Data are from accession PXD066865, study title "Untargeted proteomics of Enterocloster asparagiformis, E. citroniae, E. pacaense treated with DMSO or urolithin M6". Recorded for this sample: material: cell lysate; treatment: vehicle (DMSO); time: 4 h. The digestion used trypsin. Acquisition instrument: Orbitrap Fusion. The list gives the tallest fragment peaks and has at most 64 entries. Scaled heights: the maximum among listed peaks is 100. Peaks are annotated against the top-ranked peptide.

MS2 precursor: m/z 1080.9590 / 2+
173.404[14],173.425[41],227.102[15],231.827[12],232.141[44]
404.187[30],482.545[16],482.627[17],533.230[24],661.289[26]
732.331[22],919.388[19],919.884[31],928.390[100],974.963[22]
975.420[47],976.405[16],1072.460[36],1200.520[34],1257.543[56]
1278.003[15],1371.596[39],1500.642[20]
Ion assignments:
mz,ion
227.10,internal PE
232.14,y2
404.19,y4
533.23,y5
661.29,b6
732.33,y7
919.39,y18-H2O++
919.88,y18-NH3++
928.39,y18++
975.42,y10
1072.46,parent-NH3++
1200.52,y12
1257.54,y13
1371.60,y14
1500.64,b15
Best match: FGTPEEENGPQGGEAQEGN[Deamidated]GR (confident, 99%)
Formula: C87H129N27O38; Precursor mass error: +2.0 ppm; Share of listed intensity explained: 78%; Taxon: [Clostridium] asparagiforme; Observed mass: 2159.903 Da; Order taken from the database: F1-T3, P4-E6, P10-Q11, G12-E14, G18-N19, G20-R21